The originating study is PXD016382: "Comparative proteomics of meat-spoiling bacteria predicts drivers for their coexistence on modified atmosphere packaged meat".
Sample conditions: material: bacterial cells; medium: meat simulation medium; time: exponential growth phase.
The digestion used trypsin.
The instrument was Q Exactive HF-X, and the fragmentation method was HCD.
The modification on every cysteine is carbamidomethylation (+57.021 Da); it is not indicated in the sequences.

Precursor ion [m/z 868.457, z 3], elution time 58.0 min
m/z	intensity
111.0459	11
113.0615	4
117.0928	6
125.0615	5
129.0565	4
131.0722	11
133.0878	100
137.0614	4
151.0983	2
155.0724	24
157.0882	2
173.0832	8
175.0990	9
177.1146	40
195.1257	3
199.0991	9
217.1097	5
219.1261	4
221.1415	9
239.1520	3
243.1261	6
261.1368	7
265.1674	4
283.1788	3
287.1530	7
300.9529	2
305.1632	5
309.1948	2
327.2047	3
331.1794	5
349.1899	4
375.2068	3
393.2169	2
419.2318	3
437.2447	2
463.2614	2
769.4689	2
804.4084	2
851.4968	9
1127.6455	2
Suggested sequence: unassigned